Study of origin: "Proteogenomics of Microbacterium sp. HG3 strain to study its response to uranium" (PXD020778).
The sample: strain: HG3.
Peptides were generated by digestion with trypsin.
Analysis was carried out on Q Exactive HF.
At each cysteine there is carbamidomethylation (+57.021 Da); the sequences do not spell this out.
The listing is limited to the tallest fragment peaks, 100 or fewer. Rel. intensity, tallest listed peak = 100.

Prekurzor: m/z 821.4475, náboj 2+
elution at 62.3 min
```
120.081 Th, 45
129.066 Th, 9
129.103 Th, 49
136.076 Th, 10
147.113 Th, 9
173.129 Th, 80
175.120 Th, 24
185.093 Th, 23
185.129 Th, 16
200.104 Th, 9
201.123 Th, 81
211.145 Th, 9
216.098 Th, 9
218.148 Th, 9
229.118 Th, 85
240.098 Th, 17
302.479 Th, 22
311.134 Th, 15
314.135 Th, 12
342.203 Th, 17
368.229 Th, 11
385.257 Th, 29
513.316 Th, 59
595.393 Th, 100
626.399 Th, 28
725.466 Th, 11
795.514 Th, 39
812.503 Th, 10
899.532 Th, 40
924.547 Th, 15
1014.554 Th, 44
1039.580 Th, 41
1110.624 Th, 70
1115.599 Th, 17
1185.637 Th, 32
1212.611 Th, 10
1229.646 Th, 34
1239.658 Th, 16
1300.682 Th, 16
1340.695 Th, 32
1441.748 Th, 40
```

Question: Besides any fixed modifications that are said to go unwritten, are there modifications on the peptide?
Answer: No modification to report.

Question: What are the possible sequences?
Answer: VELANTDSSVLPAGIR, 0.99

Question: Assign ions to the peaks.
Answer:
| m/z | ion |
|---|---|
| 175.120 | y1 +R |
| 513.316 | y5 |
| 626.399 | y6 +L |
| 725.466 | y7 +V |
| 812.503 | y8 +S |
| 899.532 | y9 +S |
| 1014.554 | y10 +D |
| 1115.599 | y11 +T |
| 1229.646 | y12 +N |
| 1300.682 | y13 +A |
| 229.118 | b2 +VE |
| 342.203 | b3 +L |
| 1212.611 | y12-NH3 |
| 201.123 | a2 |
Likely also present: TVTTEADETVPLPLR, 2+, precursor 821.44. Ions: y3 385.257, y5 595.393, y7 795.514, y8 924.547, y9 1039.580, y10 1110.624, y11 1239.658, y13 1441.748